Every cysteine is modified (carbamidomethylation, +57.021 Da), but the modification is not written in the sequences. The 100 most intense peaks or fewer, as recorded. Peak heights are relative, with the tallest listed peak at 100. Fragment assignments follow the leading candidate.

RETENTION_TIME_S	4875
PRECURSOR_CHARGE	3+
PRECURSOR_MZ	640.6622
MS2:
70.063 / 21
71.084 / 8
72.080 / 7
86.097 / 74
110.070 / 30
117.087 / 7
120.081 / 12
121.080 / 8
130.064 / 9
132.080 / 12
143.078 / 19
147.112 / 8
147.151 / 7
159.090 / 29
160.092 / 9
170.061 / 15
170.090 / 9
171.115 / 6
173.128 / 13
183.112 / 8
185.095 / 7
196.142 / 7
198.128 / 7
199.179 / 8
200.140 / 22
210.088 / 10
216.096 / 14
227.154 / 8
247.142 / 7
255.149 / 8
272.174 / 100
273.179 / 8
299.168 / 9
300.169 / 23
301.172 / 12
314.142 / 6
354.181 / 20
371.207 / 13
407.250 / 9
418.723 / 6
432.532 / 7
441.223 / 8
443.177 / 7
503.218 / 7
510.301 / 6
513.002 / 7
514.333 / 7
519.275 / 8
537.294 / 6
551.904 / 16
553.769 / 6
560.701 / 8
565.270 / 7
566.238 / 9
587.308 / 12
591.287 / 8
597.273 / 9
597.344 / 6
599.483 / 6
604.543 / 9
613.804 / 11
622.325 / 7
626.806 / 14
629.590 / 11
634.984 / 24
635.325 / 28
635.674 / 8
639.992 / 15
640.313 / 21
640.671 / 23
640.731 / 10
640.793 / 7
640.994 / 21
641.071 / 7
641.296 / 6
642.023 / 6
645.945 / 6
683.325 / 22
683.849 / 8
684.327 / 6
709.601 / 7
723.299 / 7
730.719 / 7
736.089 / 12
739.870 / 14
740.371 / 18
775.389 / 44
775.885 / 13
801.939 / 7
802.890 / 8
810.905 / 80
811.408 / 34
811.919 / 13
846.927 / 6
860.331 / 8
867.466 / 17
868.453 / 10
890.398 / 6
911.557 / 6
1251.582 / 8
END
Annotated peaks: 565.270 = y5, 683.325 = y12 2+, 739.870 = y13 2+ +I, 775.389 = y14 2+ +A, 810.905 = y15 2+ +A, 300.169 = b2 +WL, 371.207 = b3 +A, 272.174 = a2, 634.984 = precursor-NH3 3+, 216.096 = int NT, 299.168 = int AIN, 86.097 = immonium L/I, 110.070 = immonium H, 120.081 = immonium F, 159.090 = immonium W, 160.092 = immonium W M+1, 273.179 = a2 M+1, 740.371 = y13 2+ M+1, 775.885 = y14 2+ M+1, 811.408 = y15 2+ M+1
Suggested sequence: WLAAINTTFSHIEGGFR - 0.99
Formula: C89H130N24O24
Calculated mass: 1918.9690 Da
Explained intensity: 42%
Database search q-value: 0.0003
Protein: ATPase family AAA domain-containing protein 3 (L484_014591, W9RLP8)

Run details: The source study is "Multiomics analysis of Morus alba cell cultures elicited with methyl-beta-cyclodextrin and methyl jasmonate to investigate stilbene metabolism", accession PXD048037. Species: Morus alba. Conditions of this sample: material: suspension culture cells; extract: total protein, phenol extraction, tryptic digest. Protease used: trypsin. Run on 6550 iFunnel Q-TOF LC/MS, fragmented with CID.